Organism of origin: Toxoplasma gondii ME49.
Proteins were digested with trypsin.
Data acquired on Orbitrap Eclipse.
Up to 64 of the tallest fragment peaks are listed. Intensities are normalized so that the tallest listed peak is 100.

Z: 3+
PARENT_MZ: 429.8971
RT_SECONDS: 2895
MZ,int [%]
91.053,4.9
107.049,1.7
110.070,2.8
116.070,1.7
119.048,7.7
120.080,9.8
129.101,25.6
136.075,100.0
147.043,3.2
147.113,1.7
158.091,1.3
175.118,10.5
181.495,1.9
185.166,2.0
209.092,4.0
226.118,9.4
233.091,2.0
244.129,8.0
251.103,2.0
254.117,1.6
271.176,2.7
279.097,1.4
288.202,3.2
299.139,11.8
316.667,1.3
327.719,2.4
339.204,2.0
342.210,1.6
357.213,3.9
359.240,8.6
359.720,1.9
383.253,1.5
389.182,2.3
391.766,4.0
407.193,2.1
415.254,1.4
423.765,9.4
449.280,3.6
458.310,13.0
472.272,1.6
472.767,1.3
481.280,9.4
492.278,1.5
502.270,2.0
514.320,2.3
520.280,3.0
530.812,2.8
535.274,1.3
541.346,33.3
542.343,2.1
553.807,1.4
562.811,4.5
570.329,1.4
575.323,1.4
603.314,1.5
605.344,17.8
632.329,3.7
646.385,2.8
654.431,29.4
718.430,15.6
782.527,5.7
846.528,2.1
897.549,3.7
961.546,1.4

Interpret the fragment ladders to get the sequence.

Since the precursor at m/z 429.8971 has charge 3+, its neutral mass is 1286.669 Da.

y-ion series, C-terminus onward, starting at 19.018 (water plus a proton):
y1 175.118: +156.100 = R
y2 288.202: +113.084 = L/I
y3 359.240: +71.038 = A
y4 458.310: +99.070 = V
y5 605.344: +147.034 = M(+15.99)
y6 718.430: +113.086 = L/I
y7 846.528: +128.098 = K
y8 961.546: +115.018 = D
Whole peptide (MH+) minus the last y ion: 326.13 = perhaps Y + Y

Together the steps give {326.13}DKLM(ox)VALR, with each open stretch written as its mass. Each L may be isoleucine.

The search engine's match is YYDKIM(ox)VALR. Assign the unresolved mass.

YY weighs 326.127, for the gap of 326.13.
Its calculated mass is 1286.669 Da, and the precursor gives 1286.669.

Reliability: 99%
Peaks accounted for:
imm Y	136.075
y5-CH4SO	541.346
y6-CH4SO	654.431
y5	605.344
y6	718.430
y4	458.310
a2	299.139
y1	175.118
y8^2+	481.280
y7^2+	423.765
y3	359.240
DK internal	244.129
y7-CH4SO	782.527
y9^2+	562.811
y7-CH4SO^2+	391.766
DKI internal	357.213
y8-CH4SO	897.549
y8-CH4SO^2+	449.280
y2	288.202
YDKI internal	520.280
y9-CH4SO^2+	530.812
y2-NH3	271.176
y6-CH4SO^2+	327.719
YDK internal	407.193
y7	846.528
YD-CO internal	251.103
y6^2+	359.720
y3-NH3	342.210
y8-H2O^2+	472.272
y8	961.546
y9-H2O^2+	553.807
y7-NH3^2+	415.254
YD internal	279.097
y8-NH3^2+	472.767
y1-NH3	158.091